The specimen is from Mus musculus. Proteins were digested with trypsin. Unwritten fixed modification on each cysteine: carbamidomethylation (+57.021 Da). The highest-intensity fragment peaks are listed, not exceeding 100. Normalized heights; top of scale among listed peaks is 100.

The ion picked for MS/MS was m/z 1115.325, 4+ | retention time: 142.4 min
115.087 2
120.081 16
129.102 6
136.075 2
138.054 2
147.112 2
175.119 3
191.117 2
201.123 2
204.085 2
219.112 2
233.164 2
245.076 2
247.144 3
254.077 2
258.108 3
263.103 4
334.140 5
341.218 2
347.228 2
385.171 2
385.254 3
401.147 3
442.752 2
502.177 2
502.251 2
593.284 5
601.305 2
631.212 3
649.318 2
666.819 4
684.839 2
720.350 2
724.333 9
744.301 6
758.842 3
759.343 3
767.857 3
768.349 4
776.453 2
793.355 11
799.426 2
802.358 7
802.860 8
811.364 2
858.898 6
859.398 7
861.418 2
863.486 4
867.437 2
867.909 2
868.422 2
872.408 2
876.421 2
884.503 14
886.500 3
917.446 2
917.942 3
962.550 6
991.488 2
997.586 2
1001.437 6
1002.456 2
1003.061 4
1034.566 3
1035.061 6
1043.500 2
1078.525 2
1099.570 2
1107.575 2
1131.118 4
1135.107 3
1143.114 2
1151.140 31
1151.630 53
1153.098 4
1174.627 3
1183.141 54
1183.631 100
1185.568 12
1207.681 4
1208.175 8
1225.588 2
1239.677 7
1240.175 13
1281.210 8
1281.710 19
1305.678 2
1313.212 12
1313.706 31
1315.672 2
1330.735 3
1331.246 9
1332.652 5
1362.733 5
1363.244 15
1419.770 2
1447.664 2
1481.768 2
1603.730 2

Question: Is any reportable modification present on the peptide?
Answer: Yes, the peptide has oxidation on M31.

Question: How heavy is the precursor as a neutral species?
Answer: Result 4457.271 Da; calc: (m/z − 1.00728) × 4.

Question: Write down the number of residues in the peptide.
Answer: It contains 40 residues.

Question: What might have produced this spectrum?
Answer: AADEDELKEIAFDSSLVFIPAEFRPAPLQNM[Oxidation]LPSLMAPLR (0.99)

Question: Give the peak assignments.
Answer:
115.09  a2
120.08  immonium F
175.12  y1
258.11  b3
334.14  internal AFD
385.25  y3
442.75  y8++
502.18  b5
593.28  b11++
631.21  b6
666.82  b12++
724.33  b13++
744.30  b7
758.84  b14-H2O++
759.34  b14-NH3++
767.86  b14++
802.36  b15-H2O++
802.86  b15-NH3++
811.36  b15++
858.90  b16-H2O++
859.40  b16-NH3++
867.91  b16++
872.41  b8
884.50  y8
917.45  b17++
917.94  b17++ 13C
997.59  y9
1001.44  b9
1034.57  y18++
1035.06  y18++ 13C
1174.63  y21-NH3++
1183.14  y21++
1185.57  b11
1207.68  y22-CH4SO++
1208.18  y22-CH4SO++ 13C
1239.68  y22++
1240.18  y22++ 13C
1281.21  y23-CH4SO++
1281.71  y23-CH4SO++ 13C
1313.21  y23++
1313.71  y23++ 13C
1330.74  y24-CH4SO++
1331.25  y24-CH4SO++ 13C
1332.65  b12
1362.73  y24++
1363.24  y24++ 13C
1447.66  b13
1481.77  y13-H2O
1603.73  b15-H2O